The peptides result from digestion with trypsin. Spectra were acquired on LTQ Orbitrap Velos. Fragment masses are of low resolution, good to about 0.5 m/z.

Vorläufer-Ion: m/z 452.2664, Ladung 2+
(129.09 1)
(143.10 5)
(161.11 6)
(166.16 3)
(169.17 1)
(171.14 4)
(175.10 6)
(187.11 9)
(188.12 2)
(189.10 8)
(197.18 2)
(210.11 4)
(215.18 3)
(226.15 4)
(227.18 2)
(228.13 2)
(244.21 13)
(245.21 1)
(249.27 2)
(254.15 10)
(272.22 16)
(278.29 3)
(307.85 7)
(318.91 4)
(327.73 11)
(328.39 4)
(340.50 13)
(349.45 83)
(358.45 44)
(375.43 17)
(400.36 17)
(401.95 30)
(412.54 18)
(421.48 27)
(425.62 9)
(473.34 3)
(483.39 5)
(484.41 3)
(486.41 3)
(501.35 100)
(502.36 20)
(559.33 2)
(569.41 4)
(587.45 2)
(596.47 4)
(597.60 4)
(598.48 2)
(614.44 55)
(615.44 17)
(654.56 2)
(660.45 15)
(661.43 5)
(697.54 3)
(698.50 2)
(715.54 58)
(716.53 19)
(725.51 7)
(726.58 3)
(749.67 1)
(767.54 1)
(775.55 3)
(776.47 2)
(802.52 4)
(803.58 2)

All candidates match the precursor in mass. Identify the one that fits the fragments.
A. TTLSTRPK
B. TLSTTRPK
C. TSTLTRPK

Answer: C
The number of matched b and y ions is 6 for A, 7 for B and 11 for C.

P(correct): 99%
Peak assignments: {"244.21": "y2", "400.36": "y3", "501.35": "y4", "614.44": "y5", "307.85": "y5++", "715.54": "y6", "358.45": "y6++", "802.52": "y7", "401.95": "y7++", "189.10": "b2", "660.45": "b6", "226.15": "y2-H2O", "483.39": "y4-H2O", "596.47": "y5-H2O", "697.54": "y6-H2O", "349.45": "y6-H2O++", "171.14": "b2-H2O", "272.22": "b3-H2O", "161.11": "a2", "502.36": "y4 isotope", "615.44": "y5 isotope", "661.43": "b6 isotope", "716.53": "y6 isotope", "803.58": "y7 isotope"}